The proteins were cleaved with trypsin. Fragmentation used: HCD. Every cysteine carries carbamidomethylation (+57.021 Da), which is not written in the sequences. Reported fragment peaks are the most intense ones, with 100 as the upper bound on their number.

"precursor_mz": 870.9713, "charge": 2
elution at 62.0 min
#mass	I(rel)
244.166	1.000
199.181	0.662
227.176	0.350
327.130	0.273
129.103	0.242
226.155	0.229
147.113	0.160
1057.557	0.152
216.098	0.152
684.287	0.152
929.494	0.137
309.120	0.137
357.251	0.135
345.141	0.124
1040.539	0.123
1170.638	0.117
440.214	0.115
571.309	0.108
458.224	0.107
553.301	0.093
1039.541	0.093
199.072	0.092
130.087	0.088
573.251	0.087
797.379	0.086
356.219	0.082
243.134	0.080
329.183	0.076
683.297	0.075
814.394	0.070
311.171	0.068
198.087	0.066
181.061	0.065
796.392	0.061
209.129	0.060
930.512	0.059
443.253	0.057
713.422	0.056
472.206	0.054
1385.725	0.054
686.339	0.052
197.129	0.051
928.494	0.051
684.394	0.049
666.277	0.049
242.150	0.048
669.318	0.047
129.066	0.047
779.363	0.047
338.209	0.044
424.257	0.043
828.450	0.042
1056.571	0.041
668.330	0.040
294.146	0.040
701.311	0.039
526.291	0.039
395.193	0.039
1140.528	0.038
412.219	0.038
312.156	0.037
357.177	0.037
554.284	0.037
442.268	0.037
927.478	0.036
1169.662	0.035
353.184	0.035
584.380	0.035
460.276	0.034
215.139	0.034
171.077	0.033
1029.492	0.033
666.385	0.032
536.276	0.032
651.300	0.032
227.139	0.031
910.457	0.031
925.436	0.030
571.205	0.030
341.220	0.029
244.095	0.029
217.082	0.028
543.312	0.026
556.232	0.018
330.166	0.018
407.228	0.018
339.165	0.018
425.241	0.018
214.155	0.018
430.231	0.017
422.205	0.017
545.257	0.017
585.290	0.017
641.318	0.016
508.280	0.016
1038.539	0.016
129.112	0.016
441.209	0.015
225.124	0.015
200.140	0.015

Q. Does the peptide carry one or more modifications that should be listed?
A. Yes, the peptide is modified: deamidation on N9.

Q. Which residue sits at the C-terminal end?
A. Lysine, written K.

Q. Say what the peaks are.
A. 129.10 is y1-H2O; 130.09 is y1-NH3; 147.11 is y1; 198.09 is int(SQ-H2O); 199.07 is int(ES-H2O); 199.18 is a2; 214.16 is int(QI-CO); 215.14 is int(IE-CO); 216.10 is int(SQ); 217.08 is int(ES); 225.12 is int(IE-H2O); 226.16 is y2-H2O; 227.14 is y2-NH3; 227.18 is b2; 242.15 is int(QI); 243.13 is int(IE); 244.10 is int(EN); 244.17 is y2; 311.17 is int(SQI-H2O); 312.16 is int(IES-H2O); 327.13 is int(ESQ-H2O); 329.18 is int(SQI); 330.17 is int(IES); 338.21 is b3-H2O; 339.17 is int(ENL-H2O); 341.22 is int(NLI); 345.14 is int(ESQ); 356.22 is b3; 357.18 is int(ENL); 357.25 is y3; 425.24 is b4-H2O; 443.25 is b4; 458.22 is int(IESQ); 472.21 is int(N(+0.98)ENL); 543.31 is a5; 553.30 is b5-H2O; 554.28 is b5-NH3; 571.31 is b5; 584.38 is y5; 666.39 is b6-H2O; 684.39 is b6; 713.42 is y6; 828.45 is y7; 929.49 is y8; 1039.54 is y9-H2O; 1057.56 is y9; 1170.64 is y10; 1385.73 is y12

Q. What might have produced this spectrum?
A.
1. LIESQIQTN(+0.98)ENLIPK, probability 99%

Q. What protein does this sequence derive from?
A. Transketolase-like protein 2 (TKTL2, Q9H0I9), residues 277 to 291.